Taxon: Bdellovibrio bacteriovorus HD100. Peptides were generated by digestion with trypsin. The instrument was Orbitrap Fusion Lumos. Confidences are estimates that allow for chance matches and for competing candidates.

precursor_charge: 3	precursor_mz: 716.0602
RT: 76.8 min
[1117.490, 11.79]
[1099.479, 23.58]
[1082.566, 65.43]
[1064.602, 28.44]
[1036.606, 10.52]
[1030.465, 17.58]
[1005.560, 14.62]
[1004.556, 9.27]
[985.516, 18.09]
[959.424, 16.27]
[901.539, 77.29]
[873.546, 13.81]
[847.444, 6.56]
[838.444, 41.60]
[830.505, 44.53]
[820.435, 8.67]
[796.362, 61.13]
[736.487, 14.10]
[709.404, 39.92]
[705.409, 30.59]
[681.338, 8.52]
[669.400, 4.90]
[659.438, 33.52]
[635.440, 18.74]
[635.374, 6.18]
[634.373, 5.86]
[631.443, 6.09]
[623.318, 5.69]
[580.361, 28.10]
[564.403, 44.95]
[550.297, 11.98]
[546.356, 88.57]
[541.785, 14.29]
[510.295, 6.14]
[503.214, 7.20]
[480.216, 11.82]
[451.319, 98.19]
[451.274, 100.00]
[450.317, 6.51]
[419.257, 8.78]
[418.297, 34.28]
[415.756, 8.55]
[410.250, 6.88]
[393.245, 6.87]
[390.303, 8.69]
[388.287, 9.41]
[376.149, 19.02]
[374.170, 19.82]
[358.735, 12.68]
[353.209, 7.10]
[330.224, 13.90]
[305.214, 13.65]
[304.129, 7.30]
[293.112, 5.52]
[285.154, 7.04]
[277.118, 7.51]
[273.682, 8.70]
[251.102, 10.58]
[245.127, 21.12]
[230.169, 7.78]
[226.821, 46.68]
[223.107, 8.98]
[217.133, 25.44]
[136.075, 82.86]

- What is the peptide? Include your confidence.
  [TMTpro]-IQIGNAYPFEEEK[TMTpro] (99%)

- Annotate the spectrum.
  451.319 = y1, 546.356 = b2, 136.075 = imm. Y, 901.539 = b6, 1082.566 = y6, 830.505 = b5, 838.444 = y4, 709.404 = y3, 418.297 = b1, 659.438 = b3, 1064.602 = b7, 580.361 = y2, 217.133 = PF-CO internal, 245.127 = PF internal, 374.170 = PFE internal, 985.516 = y5, 541.785 = y6 2+, 873.546 = a6, 305.214 = tag ion, 1036.606 = a7, 390.303 = a1, 820.435 = y4-H2O, 277.118 = FE internal, 503.214 = PFEE internal, 285.154 = IGN internal, 631.443 = a3, 623.318 = y7 2+
Looks chimeric with: [TMTpro]-NMMDYASYETALK[TMTpro], charge 3, m/z 715.70; its peaks: 550.297 = b2, 564.403 = y2, 635.440 = y3, 681.338 = b3, 736.487 = y4, 796.362 = b4, 959.424 = b5, 1030.465 = b6, 1117.490 = b7